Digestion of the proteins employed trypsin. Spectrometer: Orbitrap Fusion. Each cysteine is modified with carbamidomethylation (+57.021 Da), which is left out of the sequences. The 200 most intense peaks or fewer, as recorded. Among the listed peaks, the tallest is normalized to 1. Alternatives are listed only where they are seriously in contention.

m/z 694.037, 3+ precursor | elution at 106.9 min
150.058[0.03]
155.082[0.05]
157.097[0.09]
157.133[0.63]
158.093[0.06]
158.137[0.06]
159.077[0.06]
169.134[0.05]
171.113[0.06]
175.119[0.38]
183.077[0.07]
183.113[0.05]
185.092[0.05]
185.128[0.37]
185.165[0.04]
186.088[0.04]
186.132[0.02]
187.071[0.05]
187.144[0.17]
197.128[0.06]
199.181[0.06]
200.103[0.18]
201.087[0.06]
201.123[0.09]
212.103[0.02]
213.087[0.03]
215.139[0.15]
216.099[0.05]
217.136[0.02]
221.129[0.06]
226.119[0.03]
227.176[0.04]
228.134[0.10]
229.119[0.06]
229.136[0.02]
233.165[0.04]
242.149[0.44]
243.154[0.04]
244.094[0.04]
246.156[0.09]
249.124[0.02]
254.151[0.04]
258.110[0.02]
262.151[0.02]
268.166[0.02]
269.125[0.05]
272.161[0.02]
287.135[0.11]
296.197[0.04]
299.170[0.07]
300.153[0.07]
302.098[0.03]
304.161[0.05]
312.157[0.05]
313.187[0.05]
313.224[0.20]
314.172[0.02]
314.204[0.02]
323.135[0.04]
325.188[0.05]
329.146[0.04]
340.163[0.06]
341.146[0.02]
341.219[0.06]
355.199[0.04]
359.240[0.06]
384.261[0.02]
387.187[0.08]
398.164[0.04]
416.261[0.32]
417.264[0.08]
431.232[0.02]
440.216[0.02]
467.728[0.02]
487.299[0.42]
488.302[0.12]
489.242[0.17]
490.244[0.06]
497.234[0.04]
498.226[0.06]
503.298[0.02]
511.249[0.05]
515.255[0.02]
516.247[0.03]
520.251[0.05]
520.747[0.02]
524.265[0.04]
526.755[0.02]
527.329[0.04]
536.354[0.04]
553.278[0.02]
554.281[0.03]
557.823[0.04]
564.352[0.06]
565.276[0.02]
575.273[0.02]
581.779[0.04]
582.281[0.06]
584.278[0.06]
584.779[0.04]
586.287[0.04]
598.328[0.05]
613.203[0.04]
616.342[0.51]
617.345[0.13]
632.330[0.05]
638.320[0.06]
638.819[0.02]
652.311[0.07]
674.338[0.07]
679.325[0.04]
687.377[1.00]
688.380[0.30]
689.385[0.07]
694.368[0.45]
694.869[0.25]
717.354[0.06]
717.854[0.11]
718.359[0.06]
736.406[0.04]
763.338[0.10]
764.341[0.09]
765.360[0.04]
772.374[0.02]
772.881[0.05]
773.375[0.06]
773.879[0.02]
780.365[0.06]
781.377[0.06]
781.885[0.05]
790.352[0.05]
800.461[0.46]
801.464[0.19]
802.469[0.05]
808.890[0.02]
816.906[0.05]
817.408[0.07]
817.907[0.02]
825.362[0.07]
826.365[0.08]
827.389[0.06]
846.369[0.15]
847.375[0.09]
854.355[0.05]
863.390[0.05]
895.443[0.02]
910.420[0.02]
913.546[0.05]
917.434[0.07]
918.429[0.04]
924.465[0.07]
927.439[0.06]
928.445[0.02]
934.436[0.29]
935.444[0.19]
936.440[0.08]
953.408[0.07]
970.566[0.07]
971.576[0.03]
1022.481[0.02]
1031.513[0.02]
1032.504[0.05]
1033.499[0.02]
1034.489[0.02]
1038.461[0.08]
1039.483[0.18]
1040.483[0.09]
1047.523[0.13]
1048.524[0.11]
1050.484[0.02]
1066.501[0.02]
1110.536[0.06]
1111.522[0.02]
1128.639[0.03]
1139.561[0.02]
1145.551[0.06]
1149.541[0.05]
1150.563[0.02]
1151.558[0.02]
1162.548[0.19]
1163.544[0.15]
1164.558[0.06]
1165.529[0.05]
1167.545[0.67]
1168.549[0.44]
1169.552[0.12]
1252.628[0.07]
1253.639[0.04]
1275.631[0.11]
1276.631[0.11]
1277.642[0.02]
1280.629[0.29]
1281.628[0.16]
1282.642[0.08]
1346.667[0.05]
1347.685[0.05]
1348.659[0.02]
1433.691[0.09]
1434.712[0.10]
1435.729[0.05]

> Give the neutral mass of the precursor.
2079.089 Da, where the mass equals 3 times (m/z − 1.00728).

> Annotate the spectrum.
internal LA-CO 157.133, y(1)-NH3 158.093, internal LA-CO isotope 158.137, internal DA-CO 159.077, internal GL 171.113, y(1) 175.119, internal AE-H2O 183.077, internal LA 185.128, internal LA isotope 186.132, internal DA 187.071, a(2) 187.144, b(2)-H2O 197.128, internal LL-CO 199.181, internal AE 201.087, b(2) 215.139, internal LL 227.176, internal AGL 242.149, internal AGL isotope 243.154, internal DAG 244.094, y(2) 246.156, internal EAG 258.110, b(3)-H2O 296.197, internal AGIA 313.187, internal LAE 314.172, b(3) 314.204, internal AEAG 329.146, y(3) 359.240, y(4) 416.261, y(4) isotope 417.264, y(5) 487.299, y(5) isotope 488.302, b(10)²⁺ 520.251, a(5) 536.354, b(5) 564.352, b(12)-H2O²⁺ 575.273, b(12)²⁺ 584.278, b(12)²⁺ isotope 584.779, y(6)-H2O 598.328, y(6) 616.342, y(6) isotope 617.345, y(7) 687.377, y(7) isotope 688.380, y(7) 2nd isotope 689.385, b(7) 736.406, y(8) 800.461, y(8) isotope 801.464, y(8) 2nd isotope 802.469, y(9) 913.546, b(9) 924.465, y(10) 970.566, y(10) isotope 971.576, b(10) 1039.483, b(10) isotope 1040.483, b(12)-H2O 1149.541, b(12) 1167.545, b(12) isotope 1168.549, b(12) 2nd isotope 1169.552, a(13) 1252.628, a(13) isotope 1253.639, b(13) 1280.629, b(13) isotope 1281.628, b(13) 2nd isotope 1282.642

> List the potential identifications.
TIVLHGDGMDAGLLAEAGIAR
Match confidence: fairly high, 90%

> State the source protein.
Trk system potassium uptake protein TrkA (trkA, Q5LRP2, Ruegeria pomeroyi), residues 281 to 301.